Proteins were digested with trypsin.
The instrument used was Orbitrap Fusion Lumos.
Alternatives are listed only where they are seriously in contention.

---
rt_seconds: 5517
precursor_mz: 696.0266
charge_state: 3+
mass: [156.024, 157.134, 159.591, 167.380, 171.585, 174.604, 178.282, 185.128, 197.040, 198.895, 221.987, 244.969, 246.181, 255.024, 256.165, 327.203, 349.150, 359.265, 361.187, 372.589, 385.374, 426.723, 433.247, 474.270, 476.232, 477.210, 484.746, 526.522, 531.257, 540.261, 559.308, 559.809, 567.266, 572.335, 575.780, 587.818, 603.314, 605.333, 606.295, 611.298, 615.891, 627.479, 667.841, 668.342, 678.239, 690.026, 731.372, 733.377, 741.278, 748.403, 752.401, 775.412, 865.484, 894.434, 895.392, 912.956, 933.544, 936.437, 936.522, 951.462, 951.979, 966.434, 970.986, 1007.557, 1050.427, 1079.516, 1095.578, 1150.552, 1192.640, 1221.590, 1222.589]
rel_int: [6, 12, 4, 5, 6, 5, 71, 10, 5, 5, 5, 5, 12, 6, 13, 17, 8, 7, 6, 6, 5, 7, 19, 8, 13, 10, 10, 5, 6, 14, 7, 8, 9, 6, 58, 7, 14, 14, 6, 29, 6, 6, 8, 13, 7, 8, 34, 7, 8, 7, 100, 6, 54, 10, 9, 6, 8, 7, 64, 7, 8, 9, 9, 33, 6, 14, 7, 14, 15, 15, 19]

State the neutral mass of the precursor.
By the relation M = (m/z − 1.00728) × 3, M is 2085.058 Da.

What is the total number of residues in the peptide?
A total of 19 residues.

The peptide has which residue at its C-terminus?
Residue: lysine (K).

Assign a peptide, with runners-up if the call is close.
1) IAAAFEQYGQAAIFDMIVK	near certain, 99%

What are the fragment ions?
a2 (157.13); b2 (185.13); y2 (246.18); b3 (256.17); b4 (327.20); QYG internal (349.15); y3 (359.27); AAAF internal (361.19); y7^2 (433.25); b5 (474.27); QYGQ internal (477.21); y10-H2O^2 (559.31); y10-H2O^2+i (559.81); y11-H2O^2 (587.82); b6 (603.31); y5 (605.33); precursor-H2O^3 (690.03); b7 (731.37); y13-H2O^2 (733.38); y6 (752.40); y7 (865.48); b8 (894.43); y8 (936.52); b9 (951.46); y9 (1007.56); b10 (1079.52); b11 (1150.55); y11 (1192.64); b12 (1221.59); b12+i (1222.59)

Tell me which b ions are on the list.
b2, b3, b4, b5, b6, b7, b8, b9, b10, b11 and b12.